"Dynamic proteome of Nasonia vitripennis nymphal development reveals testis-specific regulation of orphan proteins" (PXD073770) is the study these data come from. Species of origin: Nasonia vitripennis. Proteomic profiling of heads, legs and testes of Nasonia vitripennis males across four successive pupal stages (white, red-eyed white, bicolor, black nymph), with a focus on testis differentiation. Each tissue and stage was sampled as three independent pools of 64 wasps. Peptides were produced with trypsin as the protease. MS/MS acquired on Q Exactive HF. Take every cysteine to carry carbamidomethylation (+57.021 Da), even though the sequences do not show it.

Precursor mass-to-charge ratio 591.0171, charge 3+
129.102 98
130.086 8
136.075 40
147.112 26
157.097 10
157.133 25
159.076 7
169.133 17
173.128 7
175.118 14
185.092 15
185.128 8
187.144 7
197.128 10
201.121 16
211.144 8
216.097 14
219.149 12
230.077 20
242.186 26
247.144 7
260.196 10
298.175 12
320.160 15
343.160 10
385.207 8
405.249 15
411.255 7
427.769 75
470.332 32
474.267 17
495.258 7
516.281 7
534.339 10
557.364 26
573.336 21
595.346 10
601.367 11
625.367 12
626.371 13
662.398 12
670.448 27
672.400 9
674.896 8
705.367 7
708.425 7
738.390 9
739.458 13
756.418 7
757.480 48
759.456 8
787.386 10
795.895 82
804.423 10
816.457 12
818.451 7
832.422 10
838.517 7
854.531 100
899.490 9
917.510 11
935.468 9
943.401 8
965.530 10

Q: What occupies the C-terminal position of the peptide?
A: K = lysine.

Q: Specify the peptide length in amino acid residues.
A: 17 residues long.

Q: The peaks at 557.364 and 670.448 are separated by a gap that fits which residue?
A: Taking the difference yields 113.084, in agreement with leucine or isoleucine (L/I), residue mass 113.084.

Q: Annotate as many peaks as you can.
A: {"y(1)-18": 129.102, "y(1)-17": 130.086, "Imm-Y": 136.075, "y(1)": 147.112, "int. VG": 157.097, "int. GT": 159.076, "int. PV-28": 169.133, "int. SI-28": 173.128, "int. PS": 185.092, "y(3)^2": 187.144, "int. PV": 197.128, "int. SI": 201.121, "int. PL": 211.144, "int. GTG": 216.097, "b(2)": 242.186, "y(2)": 260.196, "int. PSI": 298.175, "int. GTPS": 343.160, "int. PSIS": 385.207, "b(3)": 405.249, "y(8)^2": 427.769, "y(4)": 470.332, "y(5)": 557.364, "int. PSISPL": 595.346, "b(5)": 601.367, "y(13)-18^2": 626.371, "y(6)": 670.448, "y(14)-18^2": 674.896, "b(15)^2": 756.418, "y(7)": 757.480, "b(8)": 816.457, "y(8)": 854.531, "b(9)-18": 899.490, "b(9)": 917.510}

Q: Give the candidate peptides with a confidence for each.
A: IKYPVGTGTPSISPLIK
Match probability: 99%
Alternative assignments: n/a

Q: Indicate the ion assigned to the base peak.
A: At m/z 854.531 the ion is y(8), which denotes the last 8 residues (PSISPLIK), charge 1+.

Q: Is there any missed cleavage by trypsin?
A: The count is 1, after K2.